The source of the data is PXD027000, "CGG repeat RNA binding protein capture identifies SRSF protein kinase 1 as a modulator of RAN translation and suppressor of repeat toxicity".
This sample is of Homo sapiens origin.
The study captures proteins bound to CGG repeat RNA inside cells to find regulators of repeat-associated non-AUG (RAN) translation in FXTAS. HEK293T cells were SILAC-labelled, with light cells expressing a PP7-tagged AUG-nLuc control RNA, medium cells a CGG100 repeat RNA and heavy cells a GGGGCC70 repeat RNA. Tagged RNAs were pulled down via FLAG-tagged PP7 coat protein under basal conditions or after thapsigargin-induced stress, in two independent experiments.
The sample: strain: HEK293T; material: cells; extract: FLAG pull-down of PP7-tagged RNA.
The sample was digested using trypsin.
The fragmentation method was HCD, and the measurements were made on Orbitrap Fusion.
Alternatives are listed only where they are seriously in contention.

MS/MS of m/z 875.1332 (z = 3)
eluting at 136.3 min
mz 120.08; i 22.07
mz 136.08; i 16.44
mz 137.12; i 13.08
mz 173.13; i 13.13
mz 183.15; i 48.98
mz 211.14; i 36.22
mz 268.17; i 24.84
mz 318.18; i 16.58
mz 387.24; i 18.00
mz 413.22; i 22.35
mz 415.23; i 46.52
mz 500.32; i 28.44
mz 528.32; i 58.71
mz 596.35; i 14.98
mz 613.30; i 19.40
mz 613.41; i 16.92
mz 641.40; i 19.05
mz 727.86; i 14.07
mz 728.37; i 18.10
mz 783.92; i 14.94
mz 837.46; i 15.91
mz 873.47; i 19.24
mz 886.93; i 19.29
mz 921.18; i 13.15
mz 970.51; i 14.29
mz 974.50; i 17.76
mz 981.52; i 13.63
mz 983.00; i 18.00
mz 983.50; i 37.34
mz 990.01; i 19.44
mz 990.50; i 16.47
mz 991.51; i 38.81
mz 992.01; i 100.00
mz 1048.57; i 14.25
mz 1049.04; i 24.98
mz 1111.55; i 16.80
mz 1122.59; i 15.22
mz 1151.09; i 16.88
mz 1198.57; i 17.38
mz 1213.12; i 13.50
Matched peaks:
- 120.08: immonium F
- 137.12: y1-H2O
- 183.15: a2
- 211.14: b2
- 268.17: int(PIG)
- 318.18: int(IGF)
- 413.22: y4
- 415.23: int(PIGF)
- 500.32: a5
- 528.32: b5
- 613.30: y6
- 613.41: a6
- 641.40: b6
- 886.93: y17++
- 974.50: y9
- 983.00: y19-H2O++
- 983.50: y19-NH3++
- 992.01: y19++
- 1111.55: y10
What it could be:
* IPIGFIPLGETSSLSHTLFAESGNK(+8.01) (90%)
Modifications: a heavy SILAC label on K25; Share of listed intensity explained: 62%; Bond coverage: 8 of 24; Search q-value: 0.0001; From protein: Acylglycerol kinase, mitochondrial (AGK, Q53H12); Precursor neutral mass: 2622.378 Da; Order not shown by the fragments: I1-P2, I3-F5, P7-L8, G9-S15, T17-F19, A20-E21, S22-K25